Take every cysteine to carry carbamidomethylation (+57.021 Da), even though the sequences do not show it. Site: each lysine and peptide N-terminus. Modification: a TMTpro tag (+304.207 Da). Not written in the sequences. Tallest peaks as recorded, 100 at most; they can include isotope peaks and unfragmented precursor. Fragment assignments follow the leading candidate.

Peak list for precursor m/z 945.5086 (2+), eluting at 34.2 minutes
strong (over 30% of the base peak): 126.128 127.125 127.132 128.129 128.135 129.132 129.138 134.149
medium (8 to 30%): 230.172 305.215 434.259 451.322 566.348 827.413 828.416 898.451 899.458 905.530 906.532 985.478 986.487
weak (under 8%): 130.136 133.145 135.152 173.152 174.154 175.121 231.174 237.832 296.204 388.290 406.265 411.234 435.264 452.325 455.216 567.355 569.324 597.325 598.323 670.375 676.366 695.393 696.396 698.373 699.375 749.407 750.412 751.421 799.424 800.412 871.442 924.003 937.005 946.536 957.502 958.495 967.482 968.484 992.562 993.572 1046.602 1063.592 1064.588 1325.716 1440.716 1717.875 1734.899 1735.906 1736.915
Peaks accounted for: 451.322 y1; 566.348 y2; 695.393 y3; 905.530 y5; 992.562 y6; 1063.592 y7; 434.259 b1; 597.325 b2; 698.373 b3; 827.413 b4; 898.451 b5; 985.478 b6; 967.482 b6-H2O; 406.265 a1; 569.324 a2; 670.375 a3; 799.424 a4; 455.216 int PLED; 305.215 whole tag; 126.128 reporter ion; 127.125 reporter ion; 127.132 reporter ion; 128.129 reporter ion; 128.135 reporter ion; 129.132 reporter ion; 129.138 reporter ion; 130.136 reporter ion; 133.145 reporter ion; 134.149 reporter ion; 135.152 reporter ion; 435.264 b1 M+1; 452.325 y1 M+1; 567.355 y2 M+1; 598.323 b2 M+1; 696.396 y3 M+1; 828.416 b4 M+1; 899.458 b5 M+1; 906.532 y5 M+1; 968.484 b6-H2O M+1; 993.572 y6 M+1; 1064.588 y7 M+1
First choice: EYTEASPLEDK, probability 99%
Elemental formula: C71[13C]14H134N14[15N]4O29 | Calculated mass: 1888.9915 Da | Precursor error: +5.9 ppm | Intensity explained: 91% | Cleavages seen: 9 of 10 | Species: Mus musculus | Residues whose order the peaks leave open: P7-L8

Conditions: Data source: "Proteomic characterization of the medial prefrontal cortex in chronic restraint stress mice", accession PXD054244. The biological source of the sample is Mus musculus. Experimental condition: material: medial prefrontal cortex. Proteins were subjected to digestion with trypsin. Spectra from Orbitrap Fusion Lumos.